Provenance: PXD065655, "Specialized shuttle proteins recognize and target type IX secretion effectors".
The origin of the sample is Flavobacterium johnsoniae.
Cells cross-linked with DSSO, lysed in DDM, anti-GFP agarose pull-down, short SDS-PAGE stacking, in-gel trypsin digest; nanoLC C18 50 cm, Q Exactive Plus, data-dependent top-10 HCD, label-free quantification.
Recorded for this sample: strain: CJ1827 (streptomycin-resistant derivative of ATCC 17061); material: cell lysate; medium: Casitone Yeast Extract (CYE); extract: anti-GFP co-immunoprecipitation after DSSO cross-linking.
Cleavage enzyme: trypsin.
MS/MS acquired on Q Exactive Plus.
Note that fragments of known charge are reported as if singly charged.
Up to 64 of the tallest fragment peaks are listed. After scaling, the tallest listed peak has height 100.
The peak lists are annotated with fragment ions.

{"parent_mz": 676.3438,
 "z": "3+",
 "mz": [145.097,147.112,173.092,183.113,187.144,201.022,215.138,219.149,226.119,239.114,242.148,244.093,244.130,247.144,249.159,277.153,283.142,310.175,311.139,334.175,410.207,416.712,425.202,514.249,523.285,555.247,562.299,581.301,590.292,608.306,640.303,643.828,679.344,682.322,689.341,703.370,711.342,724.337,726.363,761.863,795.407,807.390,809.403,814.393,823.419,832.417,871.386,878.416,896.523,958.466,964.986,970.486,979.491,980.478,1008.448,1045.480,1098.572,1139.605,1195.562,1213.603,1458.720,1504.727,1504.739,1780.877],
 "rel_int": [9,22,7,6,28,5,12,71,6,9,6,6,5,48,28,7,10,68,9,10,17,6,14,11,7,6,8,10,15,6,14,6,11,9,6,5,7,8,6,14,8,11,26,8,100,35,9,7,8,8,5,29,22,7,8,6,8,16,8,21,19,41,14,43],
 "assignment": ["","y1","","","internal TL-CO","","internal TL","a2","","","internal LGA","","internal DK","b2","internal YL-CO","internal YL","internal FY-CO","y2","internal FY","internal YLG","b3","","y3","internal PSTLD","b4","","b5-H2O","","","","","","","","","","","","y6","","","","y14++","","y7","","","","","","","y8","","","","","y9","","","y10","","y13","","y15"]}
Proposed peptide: VFYLGAYDKFPSTLDYK (secure)
Modifications: none | Theoretical neutral mass: 2026.0088 Da | Error: +0.4 ppm | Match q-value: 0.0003 | Protein: Hypothetical lipoprotein (Fjoh_3180, A5FF18) | Residues the ladder does not order: V1-F2, G5-Y7, S12-L14